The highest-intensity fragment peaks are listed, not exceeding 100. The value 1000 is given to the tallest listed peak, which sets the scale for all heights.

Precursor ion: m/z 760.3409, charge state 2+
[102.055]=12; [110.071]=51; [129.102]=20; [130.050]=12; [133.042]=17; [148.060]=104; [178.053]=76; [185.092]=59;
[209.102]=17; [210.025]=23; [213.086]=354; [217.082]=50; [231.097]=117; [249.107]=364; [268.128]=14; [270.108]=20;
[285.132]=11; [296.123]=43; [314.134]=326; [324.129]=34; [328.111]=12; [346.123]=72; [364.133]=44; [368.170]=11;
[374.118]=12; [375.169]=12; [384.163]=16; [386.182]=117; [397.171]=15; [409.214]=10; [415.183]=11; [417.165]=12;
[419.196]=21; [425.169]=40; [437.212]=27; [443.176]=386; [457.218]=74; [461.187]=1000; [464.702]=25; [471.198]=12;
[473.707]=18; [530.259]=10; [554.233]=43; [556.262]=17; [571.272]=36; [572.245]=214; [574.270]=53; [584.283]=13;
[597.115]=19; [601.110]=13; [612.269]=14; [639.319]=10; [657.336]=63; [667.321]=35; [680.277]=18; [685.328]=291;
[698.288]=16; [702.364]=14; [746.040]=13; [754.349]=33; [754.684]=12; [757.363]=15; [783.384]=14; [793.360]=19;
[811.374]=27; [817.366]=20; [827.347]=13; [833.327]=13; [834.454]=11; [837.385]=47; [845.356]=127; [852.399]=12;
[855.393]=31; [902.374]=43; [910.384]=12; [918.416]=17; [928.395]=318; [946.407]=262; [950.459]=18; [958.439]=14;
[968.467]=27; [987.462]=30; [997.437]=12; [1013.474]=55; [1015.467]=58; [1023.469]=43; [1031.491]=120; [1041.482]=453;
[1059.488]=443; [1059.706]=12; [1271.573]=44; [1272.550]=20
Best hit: TFHADIC[+57.0215]TLPDTE
Match probability: 99%
Alternative assignments: none in contention
Formula: C65H98N16O24S
Theoretical neutral mass: 1518.6661 Da
Precursor error: +0.8 ppm
Share of listed intensity explained: 85%
Bond coverage: 10 of 12
Protein match: Albumin (ALB, P02769)
Protein positions: 531-543
Species: Bos taurus
Measured neutral mass: 1518.667 Da
Stretches of unproven order: T1-H3
What each peak is:
y1+ 148.060
y2+ 249.107
y3+ 364.133
y4+ 461.187
y5+ 574.270
b3+ 386.182
b4+ 457.218
b5+ 572.245
b6+ 685.328
b7+ 845.356
b8+ 946.407
b8++ 473.707
b9+ 1059.488
b11+ 1271.573
y1-H2O+ 130.050
y2-H2O+ 231.097
y3-H2O+ 346.123
y4-H2O+ 443.176
y5-H2O+ 556.262
b3-H2O+ 368.170
b5-H2O+ 554.233
b6-H2O+ 667.321
b7-H2O+ 827.347
b8-H2O+ 928.395
b8-H2O++ 464.702
b9-H2O+ 1041.482
a6+ 657.336
a7+ 817.366
a8+ 918.416
a9+ 1031.491
int PD-CO 185.092
int HA 209.102
int PD 213.086
int DT 217.082
int FH 285.132
int PDT-H2O 296.123
int PDT 314.134
int HAD 324.129
int IC[+57.0215]T 375.169
int HADI 437.212
int FHAD 471.198
imm E 102.055
imm H 110.071
imm C(cam) 133.042

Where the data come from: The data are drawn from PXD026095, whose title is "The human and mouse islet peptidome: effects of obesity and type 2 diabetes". The study's record names Homo sapiens and Mus musculus. Protease treatment was omitted before the peptides were measured. The mass spectrometer used for acquisition was Q Exactive.